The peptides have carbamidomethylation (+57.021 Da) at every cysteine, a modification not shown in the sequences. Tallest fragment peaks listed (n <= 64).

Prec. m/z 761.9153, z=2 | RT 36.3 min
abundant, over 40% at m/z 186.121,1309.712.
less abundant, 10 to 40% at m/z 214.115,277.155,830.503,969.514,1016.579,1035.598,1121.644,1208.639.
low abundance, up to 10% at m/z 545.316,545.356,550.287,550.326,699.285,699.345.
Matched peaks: {"y5": 545.356, "y7 +WV": 830.503, "y10 +SGF": 1121.644, "y11 +S": 1208.639, "y12 +T": 1309.712, "b2 +NV": 214.115, "y9-18": 1016.579, "a2": 186.121}
ID: NVTSSGFWVTALLK
Conf.: 90%
Modifications: none
Elemental formula: C71H111N17O20
Monoisotopic mass: 1521.8191 Da
Error: -2.0 ppm
Explained intensity: 74%
Residues the ladder does not order: N1-V2, S5-F7, W8-V9, T10-K14

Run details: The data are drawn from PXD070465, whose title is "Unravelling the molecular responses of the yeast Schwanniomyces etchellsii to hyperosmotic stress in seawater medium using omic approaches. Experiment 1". Proteolytic enzyme: trypsin. MS instrument: TripleTOF 6600+.